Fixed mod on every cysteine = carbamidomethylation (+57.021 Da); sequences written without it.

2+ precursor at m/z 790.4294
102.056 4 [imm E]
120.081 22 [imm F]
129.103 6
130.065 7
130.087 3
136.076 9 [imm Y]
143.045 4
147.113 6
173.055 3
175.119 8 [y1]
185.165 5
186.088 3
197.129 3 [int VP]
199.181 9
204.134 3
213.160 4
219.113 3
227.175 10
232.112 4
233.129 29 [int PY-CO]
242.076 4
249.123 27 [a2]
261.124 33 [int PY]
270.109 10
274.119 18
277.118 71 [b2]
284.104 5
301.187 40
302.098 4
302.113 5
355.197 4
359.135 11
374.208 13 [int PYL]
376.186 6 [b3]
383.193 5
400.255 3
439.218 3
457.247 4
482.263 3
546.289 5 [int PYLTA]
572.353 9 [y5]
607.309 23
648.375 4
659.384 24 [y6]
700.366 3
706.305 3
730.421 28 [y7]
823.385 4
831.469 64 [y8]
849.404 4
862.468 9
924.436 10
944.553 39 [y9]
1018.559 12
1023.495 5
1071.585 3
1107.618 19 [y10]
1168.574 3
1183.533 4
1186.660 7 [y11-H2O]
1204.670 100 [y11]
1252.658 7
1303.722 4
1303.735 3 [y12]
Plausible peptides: {"FEVPYLTASGIQVR": 0.99}
PTMs: none
Elemental formula: C73H114N18O21
Calculated mass: 1578.8406 Da
Explained intensity: 65%
Bond coverage: 9 of 13
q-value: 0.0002
Protein match: Mu-adaptin 1, putative (Tb07.13M20.120, Q57YC8)
Position in protein: 389-402
Taxon: Trypanosoma brucei
Measured neutral mass: 1578.844 Da
Order not shown by the fragments: F1-E2, G10-V13

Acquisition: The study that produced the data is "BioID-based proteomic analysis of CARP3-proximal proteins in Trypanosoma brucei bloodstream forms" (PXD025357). Derived from Trypanosoma brucei. Recorded for this sample: material: cells; time: bloodstream form. enzyme=trypsin. The instrument in this experiment was Q Exactive. The peak lists were processed by MaxQuant, which moves fragments of known charge to their 1+ m/z.